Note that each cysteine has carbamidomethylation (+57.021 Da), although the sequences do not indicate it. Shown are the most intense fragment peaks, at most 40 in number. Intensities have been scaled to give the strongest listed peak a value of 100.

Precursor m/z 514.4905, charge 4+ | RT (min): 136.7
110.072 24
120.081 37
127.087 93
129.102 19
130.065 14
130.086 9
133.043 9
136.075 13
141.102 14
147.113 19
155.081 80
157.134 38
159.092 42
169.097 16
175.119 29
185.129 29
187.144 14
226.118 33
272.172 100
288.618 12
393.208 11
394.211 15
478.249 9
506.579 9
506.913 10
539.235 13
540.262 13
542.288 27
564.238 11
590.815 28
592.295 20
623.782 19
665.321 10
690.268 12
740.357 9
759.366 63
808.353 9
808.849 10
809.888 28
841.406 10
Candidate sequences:
- GPALTPIRDEEWGGHS(+79.97)PR: 0.90
Calculated mass: 2053.9371 Da; Backbone bonds with an ion: 7 of 17; Protein match: Lipolysis-stimulated lipoprotein receptor (LSR, Q86X29); Residues: 449-466; Organism: Homo sapiens; Observed mass: 2053.933 Da
Peak identities: {"imm(H)": 110.072, "a2": 127.087, "internal-PA-CO": 141.102, "b2": 155.081, "internal-AL-CO": 157.134, "imm(W)": 159.092, "internal-PA": 169.097, "y1": 175.119, "internal-AL": 185.129, "b3": 226.118, "y2": 272.172, "y4(2+)": 288.618, "y4-H3PO4": 478.249, "y13(3+)": 539.235, "y6-H3PO4": 592.295, "y6": 690.268, "b14(2+)": 740.357, "y13-H3PO4(2+)": 759.366, "y13(2+)": 808.353, "y13(2+) 13C": 808.849, "y14-H3PO4(2+)": 809.888}

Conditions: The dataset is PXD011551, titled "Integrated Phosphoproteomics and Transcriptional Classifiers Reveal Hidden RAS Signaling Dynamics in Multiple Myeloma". Sample from Homo sapiens. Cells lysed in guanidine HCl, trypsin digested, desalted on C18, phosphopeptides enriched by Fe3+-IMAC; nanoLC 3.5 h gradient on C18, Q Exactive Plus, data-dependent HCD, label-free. Sample details: health: multiple myeloma; strain: MM.1S; extract: phosphopeptide enrichment (Fe3+-IMAC). Protease: trypsin. For these measurements the instrument was Q Exactive Plus and fragmentation was done by HCD.